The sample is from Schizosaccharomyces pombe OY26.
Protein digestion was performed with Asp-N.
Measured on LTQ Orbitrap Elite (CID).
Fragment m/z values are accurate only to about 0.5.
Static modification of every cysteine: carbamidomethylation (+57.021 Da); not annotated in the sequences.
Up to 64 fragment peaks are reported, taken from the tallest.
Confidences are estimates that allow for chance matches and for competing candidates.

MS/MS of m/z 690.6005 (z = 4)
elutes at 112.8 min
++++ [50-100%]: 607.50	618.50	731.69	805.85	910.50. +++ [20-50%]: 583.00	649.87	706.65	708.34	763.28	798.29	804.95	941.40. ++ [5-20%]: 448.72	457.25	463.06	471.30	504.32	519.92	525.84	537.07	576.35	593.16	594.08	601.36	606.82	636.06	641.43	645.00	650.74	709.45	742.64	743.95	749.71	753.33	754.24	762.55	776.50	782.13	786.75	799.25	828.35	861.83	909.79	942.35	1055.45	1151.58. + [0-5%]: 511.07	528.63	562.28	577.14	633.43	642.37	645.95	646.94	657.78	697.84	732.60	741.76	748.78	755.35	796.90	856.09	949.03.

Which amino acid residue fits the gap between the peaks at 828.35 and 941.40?
The gap equals 113.05 and corresponds to leucine or isoleucine (L/I), which has a residue mass of 113.08.

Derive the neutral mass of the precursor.
From (m/z − 1.00728) × 4 we get 2758.373 Da.

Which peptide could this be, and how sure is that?
1) DFNHGEQLPLFILANWRGFSGGQR (high)

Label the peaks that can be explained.
504.32 y5
708.34 y7
525.84 y9^2
583.00 y10^2
618.50 y11^2
731.69 y13^2
804.95 y14^2
861.83 y15^2
909.79 y16^2
645.00 y17^3
828.35 b7
941.40 b8
471.30 b8^2
519.92 b9^2
1151.58 b10
576.35 b10^2
649.87 b11^2
706.65 b12^2
763.28 b13^2
798.29 b14^2
709.45 y7 M+1
942.35 b8 M+1

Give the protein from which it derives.
Acetyl-CoA carboxylase (cut6, P78820), residues 1978 to 2001.